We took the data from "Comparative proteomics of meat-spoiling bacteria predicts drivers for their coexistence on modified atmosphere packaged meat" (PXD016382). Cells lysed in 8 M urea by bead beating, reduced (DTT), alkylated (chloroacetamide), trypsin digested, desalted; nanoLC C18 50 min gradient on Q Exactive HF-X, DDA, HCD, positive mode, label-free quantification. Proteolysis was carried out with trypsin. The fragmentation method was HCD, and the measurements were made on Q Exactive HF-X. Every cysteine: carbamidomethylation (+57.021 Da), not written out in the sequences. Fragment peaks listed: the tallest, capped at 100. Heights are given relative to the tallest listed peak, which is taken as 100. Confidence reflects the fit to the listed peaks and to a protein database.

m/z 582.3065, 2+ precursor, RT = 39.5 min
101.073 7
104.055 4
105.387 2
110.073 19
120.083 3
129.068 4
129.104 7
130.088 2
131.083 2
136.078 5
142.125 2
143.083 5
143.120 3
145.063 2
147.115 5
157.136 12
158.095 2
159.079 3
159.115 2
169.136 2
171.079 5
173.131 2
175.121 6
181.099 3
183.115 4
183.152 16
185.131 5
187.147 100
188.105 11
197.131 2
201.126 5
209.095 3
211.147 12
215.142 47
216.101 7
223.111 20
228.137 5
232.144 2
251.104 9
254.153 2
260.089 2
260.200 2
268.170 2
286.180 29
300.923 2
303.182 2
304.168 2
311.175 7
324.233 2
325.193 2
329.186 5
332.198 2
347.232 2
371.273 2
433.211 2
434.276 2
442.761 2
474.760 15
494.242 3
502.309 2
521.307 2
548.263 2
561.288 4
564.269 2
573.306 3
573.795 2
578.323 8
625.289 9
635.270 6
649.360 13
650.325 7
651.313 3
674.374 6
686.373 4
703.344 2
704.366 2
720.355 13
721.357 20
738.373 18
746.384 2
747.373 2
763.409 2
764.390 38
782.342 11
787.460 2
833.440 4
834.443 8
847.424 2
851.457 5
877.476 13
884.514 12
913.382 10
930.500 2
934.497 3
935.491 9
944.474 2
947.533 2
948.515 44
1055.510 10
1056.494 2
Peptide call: NTPIIMM[Oxidation]TAR
Conf.: 80%
Close rivals: NTPIIM[Oxidation]MTAR (prob. 15%)
Observed mass: 1162.598 Da
Annotated peaks for the first candidate: 104.055 is imm. M; 158.095 is y1-NH3; 175.121 is y1; 188.105 is a2; 216.101 is b2; 442.761 is y8-CH4SO 2+; 474.760 is y8 2+; 494.242 is y4; 561.288 is y5-CH4SO; 573.306 is p-H2O 2+; 573.795 is p-NH3 2+; 625.289 is y5; 674.374 is y6-CH4SO; 738.373 is y6; 787.460 is y7-CH4SO; 851.457 is y7; 884.514 is y8-CH4SO; 930.500 is y8-H2O; 948.515 is y8
Probably mixed in: TIAINAGSSSLK, 2+, precursor 581.34. Ions: 147.115 is y1; 215.142 is b2; 260.200 is y2; 286.180 is b3; 347.232 is y3; 578.323 is y6; 649.360 is y7; 763.409 is y8; 947.533 is y10